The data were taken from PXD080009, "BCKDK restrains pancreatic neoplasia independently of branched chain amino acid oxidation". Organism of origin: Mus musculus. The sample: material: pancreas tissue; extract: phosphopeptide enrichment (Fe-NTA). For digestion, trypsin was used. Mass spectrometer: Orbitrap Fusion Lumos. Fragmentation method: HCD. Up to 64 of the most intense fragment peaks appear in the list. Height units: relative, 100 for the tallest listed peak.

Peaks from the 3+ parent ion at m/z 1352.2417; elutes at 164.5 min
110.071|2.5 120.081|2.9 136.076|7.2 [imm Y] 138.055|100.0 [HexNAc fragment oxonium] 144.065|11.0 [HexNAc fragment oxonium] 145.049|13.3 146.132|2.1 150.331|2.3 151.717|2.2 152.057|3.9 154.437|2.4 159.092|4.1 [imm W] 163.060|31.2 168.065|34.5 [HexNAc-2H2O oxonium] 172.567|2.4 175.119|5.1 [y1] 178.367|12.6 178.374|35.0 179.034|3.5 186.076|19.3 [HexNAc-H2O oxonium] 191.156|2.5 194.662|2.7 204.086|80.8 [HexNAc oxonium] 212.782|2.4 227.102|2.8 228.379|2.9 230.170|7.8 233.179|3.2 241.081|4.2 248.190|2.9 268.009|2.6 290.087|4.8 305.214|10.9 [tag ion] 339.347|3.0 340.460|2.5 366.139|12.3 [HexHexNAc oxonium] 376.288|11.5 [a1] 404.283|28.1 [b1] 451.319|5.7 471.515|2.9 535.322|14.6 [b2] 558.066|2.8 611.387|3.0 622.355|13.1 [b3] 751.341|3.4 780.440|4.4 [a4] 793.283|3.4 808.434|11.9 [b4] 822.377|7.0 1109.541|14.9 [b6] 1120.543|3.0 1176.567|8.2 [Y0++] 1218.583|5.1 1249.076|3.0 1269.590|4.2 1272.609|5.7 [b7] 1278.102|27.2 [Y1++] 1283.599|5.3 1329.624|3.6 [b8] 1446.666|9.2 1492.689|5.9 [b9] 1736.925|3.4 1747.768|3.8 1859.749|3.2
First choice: [+304.2071]-VMSWWDYGYQIAGMAN[+1702.5813]R
ID confidence: 90%
Alternatives: none in contention
Calculated mass: 4053.6965 Da; Matched intensity: 65%; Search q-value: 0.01; Source protein: Dolichyl-diphosphooligosaccharide--protein glycosyltransferase subunit STT3B (Stt3b, Q3TDQ1); Measured neutral mass: 4053.703 Da; Residues the ladder does not order: W5-D6, Q10-N16